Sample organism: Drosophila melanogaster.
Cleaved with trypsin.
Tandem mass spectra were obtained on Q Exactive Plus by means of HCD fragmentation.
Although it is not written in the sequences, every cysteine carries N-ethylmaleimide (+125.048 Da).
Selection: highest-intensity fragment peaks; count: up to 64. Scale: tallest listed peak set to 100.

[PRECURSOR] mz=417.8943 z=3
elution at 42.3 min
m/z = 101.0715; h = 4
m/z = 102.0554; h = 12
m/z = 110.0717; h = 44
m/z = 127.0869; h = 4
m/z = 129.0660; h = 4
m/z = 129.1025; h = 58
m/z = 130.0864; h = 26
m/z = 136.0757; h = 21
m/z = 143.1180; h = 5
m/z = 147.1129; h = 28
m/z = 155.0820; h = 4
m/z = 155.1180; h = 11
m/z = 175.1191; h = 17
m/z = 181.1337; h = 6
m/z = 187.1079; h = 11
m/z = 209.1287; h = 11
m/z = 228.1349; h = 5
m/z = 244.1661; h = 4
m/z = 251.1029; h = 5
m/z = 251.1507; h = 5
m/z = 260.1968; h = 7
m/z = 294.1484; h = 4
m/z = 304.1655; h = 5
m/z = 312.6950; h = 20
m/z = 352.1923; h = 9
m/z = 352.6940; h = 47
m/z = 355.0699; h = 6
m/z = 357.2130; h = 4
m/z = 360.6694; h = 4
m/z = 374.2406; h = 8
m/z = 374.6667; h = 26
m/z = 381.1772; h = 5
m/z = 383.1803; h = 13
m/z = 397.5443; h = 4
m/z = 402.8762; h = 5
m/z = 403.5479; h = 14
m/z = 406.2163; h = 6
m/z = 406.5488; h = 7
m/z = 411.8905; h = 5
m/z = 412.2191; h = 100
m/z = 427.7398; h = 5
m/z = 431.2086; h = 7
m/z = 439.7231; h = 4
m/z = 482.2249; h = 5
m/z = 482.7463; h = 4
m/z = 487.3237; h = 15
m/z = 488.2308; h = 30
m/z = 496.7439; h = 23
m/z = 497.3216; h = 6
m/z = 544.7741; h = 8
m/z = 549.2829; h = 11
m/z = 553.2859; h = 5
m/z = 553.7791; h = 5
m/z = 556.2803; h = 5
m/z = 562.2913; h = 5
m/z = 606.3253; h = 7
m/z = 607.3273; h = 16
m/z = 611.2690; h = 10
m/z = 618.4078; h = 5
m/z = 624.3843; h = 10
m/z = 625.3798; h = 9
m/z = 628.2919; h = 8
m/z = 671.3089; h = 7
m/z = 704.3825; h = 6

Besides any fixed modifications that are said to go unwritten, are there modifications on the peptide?
The answer is no.

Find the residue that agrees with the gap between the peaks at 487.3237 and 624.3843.
Difference 137.0606, in line with histidine (H) (residue mass 137.0589).

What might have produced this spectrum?
KDTPADHLVQK
Conf.: 0.98
Lower-ranked matches: none in contention

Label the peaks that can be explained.
147.1129 = y1; 374.2406 = y3; 487.3237 = y4; 244.1661 = y4 2+; 624.3843 = y5; 312.6950 = y5 2+; 562.2913 = y10 2+; 628.2919 = b6; 383.1803 = b7 2+; 439.7231 = b8 2+; 553.2859 = b10 2+; 129.1025 = y1-H2O; 130.0864 = y1-NH3; 357.2130 = y3-NH3; 553.7791 = y10-NH3 2+; 611.2690 = b6-NH3; 374.6667 = b7-NH3 2+; 431.2086 = b8-NH3 2+; 544.7741 = b10-NH3 2+; 411.8905 = precursor-H2O 3+; 412.2191 = precursor-NH3 3+; 228.1349 = internal VQ; 251.1507 = internal HL; 101.0715 = Q immonium; 110.0717 = H immonium

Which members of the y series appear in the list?
y1, y3, y4, y5 and y10.